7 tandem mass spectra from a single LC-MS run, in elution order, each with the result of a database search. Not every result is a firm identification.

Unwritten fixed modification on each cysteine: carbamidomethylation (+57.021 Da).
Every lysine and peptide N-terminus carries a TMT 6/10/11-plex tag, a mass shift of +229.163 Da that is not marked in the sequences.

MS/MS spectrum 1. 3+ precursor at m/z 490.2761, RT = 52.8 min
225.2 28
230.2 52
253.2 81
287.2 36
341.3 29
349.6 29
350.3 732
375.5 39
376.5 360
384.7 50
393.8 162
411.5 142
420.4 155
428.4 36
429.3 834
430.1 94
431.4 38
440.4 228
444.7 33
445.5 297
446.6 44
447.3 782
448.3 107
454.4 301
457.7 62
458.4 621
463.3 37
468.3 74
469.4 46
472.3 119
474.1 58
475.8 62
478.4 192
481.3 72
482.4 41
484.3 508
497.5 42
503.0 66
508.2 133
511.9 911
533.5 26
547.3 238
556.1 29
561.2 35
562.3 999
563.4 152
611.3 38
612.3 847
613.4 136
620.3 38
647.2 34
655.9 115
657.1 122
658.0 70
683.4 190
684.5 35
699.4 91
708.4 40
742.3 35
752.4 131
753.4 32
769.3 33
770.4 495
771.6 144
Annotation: b1 287.2; y4^2 350.3; y5^2 393.8; y6-18^2 420.4; y6^2 or y2-18 429.3; b7-18^2 445.5; y2 447.3; y2 13C 448.3; b7^2 454.4; parent-18^3 484.3; b3 497.5; b8^2 511.9; b9^2 547.3; y3 562.3; y3 13C 563.4; b4 612.3; b4 13C 613.4; b5 683.4; b5 13C 684.5; y4 699.4; b6-18 752.4; b6-18 13C 753.4; b6 770.4; b6 13C 771.6
Interpretation: GPLDASHDAK - 99%

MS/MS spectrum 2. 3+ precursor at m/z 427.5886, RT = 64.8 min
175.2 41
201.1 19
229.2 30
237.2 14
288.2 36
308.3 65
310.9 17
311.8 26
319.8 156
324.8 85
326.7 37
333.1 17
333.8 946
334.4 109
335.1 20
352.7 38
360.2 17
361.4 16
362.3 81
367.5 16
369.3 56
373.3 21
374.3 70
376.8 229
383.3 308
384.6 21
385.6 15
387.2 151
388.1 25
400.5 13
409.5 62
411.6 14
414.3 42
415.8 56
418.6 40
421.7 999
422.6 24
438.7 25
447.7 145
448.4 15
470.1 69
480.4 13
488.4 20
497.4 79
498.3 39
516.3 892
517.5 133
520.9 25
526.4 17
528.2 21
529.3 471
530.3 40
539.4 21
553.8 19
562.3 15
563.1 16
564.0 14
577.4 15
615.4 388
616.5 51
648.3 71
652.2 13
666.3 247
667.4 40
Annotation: y1 175.2; y2 288.2; y5^2 308.3; b4-18^2 324.8; b4^2 333.8; y3-18 369.3; y6^2 376.8; b5^2 383.3; y3 387.2; y3 13C 388.1; b2 414.3; parent-18^3 421.7; b6^2 447.7; b7^2 497.4; y4 516.3; y4 13C 517.5; b3 529.3; b3 13C 530.3; y5 615.4; y5 13C 616.5; b4-18 648.3; b4 666.3; b4 13C 667.4
Interpretation: AIDHVEVIR - 99%

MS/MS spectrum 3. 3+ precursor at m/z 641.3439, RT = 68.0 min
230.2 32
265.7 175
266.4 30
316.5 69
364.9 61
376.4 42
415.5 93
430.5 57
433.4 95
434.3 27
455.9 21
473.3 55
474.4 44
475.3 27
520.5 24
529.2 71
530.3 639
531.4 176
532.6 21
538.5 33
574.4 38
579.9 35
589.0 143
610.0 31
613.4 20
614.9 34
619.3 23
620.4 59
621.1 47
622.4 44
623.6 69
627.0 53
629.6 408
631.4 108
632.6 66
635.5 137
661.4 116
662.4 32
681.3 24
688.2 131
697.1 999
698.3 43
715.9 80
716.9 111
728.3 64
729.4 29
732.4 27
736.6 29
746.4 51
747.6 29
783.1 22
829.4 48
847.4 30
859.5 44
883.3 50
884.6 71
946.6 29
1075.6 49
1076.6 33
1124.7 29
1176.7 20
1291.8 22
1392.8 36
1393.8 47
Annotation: y3^2 265.7; y1 376.4; y2-18 or y6-18^2 415.5; y2 433.4; y2 13C 434.3; y3 530.3; y3 13C 531.4; b9^2 538.5; b4 574.4; b10^2 589.0; y4-18 613.4; y4 631.4; parent-18^3 635.5; b5 661.4; b5 13C 662.4; b12-18^2 688.2; b12^2 697.1; y5 746.4; y5 13C 747.6; y6-18 829.4; y6 847.4; b7 859.5; b8 946.6; b9 1075.6; b9 13C 1076.6; b10 1176.7; b11 1291.8; b12 1392.8
Interpretation: SIGSSPTSETDTPGK - 99%

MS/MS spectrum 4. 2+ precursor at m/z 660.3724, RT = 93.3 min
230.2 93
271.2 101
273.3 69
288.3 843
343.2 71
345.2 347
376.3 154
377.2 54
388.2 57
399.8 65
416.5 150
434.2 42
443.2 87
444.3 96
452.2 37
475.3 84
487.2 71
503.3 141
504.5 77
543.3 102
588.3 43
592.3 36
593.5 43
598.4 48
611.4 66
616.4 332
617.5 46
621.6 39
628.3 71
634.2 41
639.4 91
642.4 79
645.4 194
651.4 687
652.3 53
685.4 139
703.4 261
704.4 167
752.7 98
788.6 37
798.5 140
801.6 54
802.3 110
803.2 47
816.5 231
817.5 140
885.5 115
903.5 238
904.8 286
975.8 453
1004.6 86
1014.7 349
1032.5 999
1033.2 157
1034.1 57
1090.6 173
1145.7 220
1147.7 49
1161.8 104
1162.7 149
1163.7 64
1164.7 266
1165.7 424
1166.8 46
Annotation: y2-17 271.2; y2 288.3; b1 345.2; a2 388.2; a3 475.3; y4-17 487.2; b3 503.3; a4 588.3; b4-18 598.4; b4 616.4; parent-18^2 651.4; b5-18 685.4; b5 703.4; a6 788.6; b6-18 798.5; b6 816.5; y7 817.5; b7-18 885.5; b7 903.5; y9 975.8; a8 1004.6; b8 1032.5; b9 1145.7
Interpretation: DASLSLSELR - 99%

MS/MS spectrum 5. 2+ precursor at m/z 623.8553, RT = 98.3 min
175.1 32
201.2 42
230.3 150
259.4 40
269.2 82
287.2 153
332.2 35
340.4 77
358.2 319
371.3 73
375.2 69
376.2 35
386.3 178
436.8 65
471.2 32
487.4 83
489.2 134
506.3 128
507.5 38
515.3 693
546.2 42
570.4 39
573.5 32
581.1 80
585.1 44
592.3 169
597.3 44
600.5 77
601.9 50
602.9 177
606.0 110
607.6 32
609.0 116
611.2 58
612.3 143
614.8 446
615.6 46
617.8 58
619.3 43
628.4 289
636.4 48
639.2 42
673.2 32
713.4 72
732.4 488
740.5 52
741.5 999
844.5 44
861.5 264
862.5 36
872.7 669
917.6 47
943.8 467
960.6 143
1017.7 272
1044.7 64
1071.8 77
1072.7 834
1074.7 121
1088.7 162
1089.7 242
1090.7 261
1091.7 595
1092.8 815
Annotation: y1 175.1; a1 259.4; b1 287.2; a2 358.2; y3 375.2; b2 386.3; a3 487.4; y4-17 489.2; y4 506.3; b3 515.3; parent-18^2 614.8; y5 619.3; b4 628.4; y6 732.4; b5 741.5; y7 861.5; y7 13C 862.5; b6 872.7; b7 943.8; y8 960.6; a8 1044.7; b8 1072.7
Interpretation: GVELLMAER - 99%

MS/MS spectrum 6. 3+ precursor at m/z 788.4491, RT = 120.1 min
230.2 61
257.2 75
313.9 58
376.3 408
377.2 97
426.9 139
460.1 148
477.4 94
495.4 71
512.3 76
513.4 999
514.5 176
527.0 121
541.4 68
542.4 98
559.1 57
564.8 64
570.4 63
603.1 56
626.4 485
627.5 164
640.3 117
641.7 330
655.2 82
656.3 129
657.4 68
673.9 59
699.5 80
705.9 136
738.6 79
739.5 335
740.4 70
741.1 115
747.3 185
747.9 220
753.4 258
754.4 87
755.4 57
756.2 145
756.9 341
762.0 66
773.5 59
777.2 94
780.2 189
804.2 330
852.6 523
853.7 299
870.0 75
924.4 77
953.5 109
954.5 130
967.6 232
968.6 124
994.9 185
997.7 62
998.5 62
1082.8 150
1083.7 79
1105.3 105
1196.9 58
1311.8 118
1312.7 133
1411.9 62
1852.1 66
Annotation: y2^2 257.2; y3^2 313.9; y1 376.3; y1 13C 377.2; y5^2 or b6^2 426.9; y6^2 477.4; b3 512.3; y2 513.4; y2 13C 514.5; y7^2 527.0; b9^2 570.4; y3 626.4; y3 13C 627.5; b4 640.3; y10^2 641.7; b11^2 656.3; b12^2 705.9; y4 739.5; y4 13C 740.4; b5 753.4; b5 13C 754.4; y12^2 or b13^2 756.2; b14-18^2 804.2; y5 or b6 852.6; y6 953.5; b7 967.6; b7 13C 968.6; b17^2 994.9; b8 1082.8; b8 13C 1083.7; b11 1311.8; y15 1852.1
Interpretation: GPQQIVDDGGDVTLLLHK - 99%

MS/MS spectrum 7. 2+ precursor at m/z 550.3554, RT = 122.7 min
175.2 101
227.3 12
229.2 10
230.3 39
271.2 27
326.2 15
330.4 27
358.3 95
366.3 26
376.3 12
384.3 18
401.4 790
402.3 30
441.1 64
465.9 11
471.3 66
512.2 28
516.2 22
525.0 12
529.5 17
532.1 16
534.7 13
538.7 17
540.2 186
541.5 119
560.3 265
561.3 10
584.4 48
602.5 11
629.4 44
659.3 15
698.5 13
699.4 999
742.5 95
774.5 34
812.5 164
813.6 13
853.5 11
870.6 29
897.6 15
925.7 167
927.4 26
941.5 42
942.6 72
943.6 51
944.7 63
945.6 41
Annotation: y1 175.2; y2-17 271.2; a1 330.4; b1 358.3; y3 401.4; y3 13C 402.3; b2 471.3; y4 516.2; parent-18^2 541.5; b3 584.4; y5 629.4; b4 699.4; y6 742.5; b5 812.5; b5 13C 813.6; b6 925.7
Interpretation: QLLDLLR - 50% or QLIDLLR - 50%
The I/L forms fit the peaks equally well.

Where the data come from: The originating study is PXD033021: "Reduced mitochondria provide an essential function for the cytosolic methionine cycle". Origin (species): Paratrimastix pyriformis. Sample conditions: material: cells; tmt channels: differential centrifugation subcellular fractions (LOPIT). The digesting enzyme was trypsin. Run on Orbitrap Fusion, fragmented with CID. Low-resolution MS/MS; allow 0.5 m/z on fragment masses.